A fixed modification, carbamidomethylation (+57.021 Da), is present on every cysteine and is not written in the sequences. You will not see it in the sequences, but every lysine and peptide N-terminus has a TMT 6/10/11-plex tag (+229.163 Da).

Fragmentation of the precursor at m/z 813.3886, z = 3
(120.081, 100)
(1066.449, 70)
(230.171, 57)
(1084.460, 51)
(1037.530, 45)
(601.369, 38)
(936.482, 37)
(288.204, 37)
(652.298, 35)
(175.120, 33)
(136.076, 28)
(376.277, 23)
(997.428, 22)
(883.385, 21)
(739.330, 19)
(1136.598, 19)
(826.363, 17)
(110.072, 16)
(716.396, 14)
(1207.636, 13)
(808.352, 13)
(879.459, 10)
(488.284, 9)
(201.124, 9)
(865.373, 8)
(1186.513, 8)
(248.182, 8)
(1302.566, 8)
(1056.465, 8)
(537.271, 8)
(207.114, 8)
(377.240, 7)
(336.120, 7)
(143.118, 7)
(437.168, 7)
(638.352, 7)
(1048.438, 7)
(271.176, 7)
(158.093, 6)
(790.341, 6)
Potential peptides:
#1 FCDSSGNSFAVTGYDLAEIR (prob. 0.99)
Modifications: only the fixed ones; Error: +0.7 ppm; Backbone bonds with an ion: 18 of 19; From protein: WD repeat-containing protein 54 (WDR54, Q9H977); Taxon: Homo sapiens; Observed mass: 2437.144 Da
Fragment ions:
(120.081, 100) = imm F
(1066.449, 70) = b8-H2O
(230.171, 57) = tag ion
(1084.460, 51) = b8
(1037.530, 45) = y9
(601.369, 38) = y5
(936.482, 37) = y8
(288.204, 37) = y2
(652.298, 35) = b3
(175.120, 33) = y1
(136.076, 28) = imm Y
(376.277, 23) = unassigned
(997.428, 22) = b7
(883.385, 21) = b6
(739.330, 19) = b4
(1136.598, 19) = y10
(826.363, 17) = b5
(110.072, 16) = unassigned
(716.396, 14) = y6
(1207.636, 13) = y11
(808.352, 13) = b5-H2O
(879.459, 10) = y7
(488.284, 9) = y4
(201.124, 9) = VT internal
(865.373, 8) = b6-H2O
(1186.513, 8) = unassigned
(248.182, 8) = unassigned
(1302.566, 8) = b10
(1056.465, 8) = a8
(537.271, 8) = b2
(207.114, 8) = unassigned
(377.240, 7) = b1
(336.120, 7) = GYD internal
(143.118, 7) = unassigned
(437.168, 7) = TGYD internal
(638.352, 7) = unassigned
(1048.438, 7) = unassigned
(271.176, 7) = y2-NH3
(158.093, 6) = y1-NH3
(790.341, 6) = unassigned

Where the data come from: Biological source: Homo sapiens. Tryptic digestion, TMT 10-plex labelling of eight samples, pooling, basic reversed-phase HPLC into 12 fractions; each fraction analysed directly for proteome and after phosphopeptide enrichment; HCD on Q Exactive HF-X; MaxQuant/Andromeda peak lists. Experimental condition: strain: iPSC line with NKX2-1 GFP and SFTPC tdTomato reporters; material: iPSC-derived alveolar epithelial type 2 cells; genotype: doxycycline-inducible KRAS G12D in AAVS1; extract: whole proteome; tmt mix: doxycycline vs vehicle. Protease: trypsin. Measurements were performed with Q Exactive HF-X as the instrument. These are deconvoluted peaks, so an ion of higher charge, the precursor included, can appear at its 1+ m/z.